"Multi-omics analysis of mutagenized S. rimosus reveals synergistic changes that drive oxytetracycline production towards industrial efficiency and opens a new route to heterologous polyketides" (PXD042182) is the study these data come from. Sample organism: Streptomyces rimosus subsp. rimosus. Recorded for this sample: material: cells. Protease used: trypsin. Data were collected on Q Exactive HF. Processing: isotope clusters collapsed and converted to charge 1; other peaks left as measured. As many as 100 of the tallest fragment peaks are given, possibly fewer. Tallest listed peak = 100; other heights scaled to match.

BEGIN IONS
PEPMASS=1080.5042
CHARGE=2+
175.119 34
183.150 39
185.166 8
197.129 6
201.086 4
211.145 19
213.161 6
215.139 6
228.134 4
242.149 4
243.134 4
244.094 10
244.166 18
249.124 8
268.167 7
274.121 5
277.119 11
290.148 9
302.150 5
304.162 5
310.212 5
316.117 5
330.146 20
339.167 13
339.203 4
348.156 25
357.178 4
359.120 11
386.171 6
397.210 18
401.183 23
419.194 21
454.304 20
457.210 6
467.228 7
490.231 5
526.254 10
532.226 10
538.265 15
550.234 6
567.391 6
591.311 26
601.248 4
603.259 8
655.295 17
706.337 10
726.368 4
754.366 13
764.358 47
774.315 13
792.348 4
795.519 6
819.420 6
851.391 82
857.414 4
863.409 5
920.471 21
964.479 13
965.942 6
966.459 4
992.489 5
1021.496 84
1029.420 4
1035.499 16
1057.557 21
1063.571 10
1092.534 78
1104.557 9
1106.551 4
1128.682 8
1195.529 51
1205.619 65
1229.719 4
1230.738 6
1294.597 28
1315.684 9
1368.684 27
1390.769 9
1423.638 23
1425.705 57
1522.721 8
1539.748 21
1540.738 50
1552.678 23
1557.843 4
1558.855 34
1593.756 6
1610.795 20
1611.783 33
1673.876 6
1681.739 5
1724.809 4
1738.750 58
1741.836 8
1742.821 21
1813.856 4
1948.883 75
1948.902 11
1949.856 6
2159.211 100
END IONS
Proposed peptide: EFAAMANGYLAGISPEAYER
Estimated confidence: 99%
Could also be: none in contention
Formula: C96H142N24O31S
Precursor error: -2.5 ppm
Explained intensity: 41%
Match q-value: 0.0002
Protein match: CDP-glycerol:poly(Glycerophosphate) glycerophosphotransferase (tagF1, A0ABY3Z5T2)
Protein positions: 287-306
Protein's organism: Streptomyces rimosus
Observed mass: 2158.994 Da
Stretches of unproven order: E1-F2, P15-E16
Annotation: y1 at 175.12; internal EA at 201.09; internal LAG at 242.15; a2 at 249.12; internal AAM at 274.12; b2 at 277.12; y2 at 304.16; b3-H2O at 330.15; b3 at 348.16; b4-H2O at 401.18; b4 at 419.19; y3 at 467.23; b5-H2O at 532.23; y4 at 538.27; b5 at 550.23; b6-H2O at 603.26; y6 at 764.36; y7 at 851.39; y8 at 964.48; y9 at 1021.50; y10 at 1092.53; y11 at 1205.62; y12 at 1368.68; y13 at 1425.71; y14-NH3 at 1522.72; y14 at 1539.75; y15-NH3 at 1593.76; y15 at 1610.80; y16-NH3 at 1724.81; y16 at 1741.84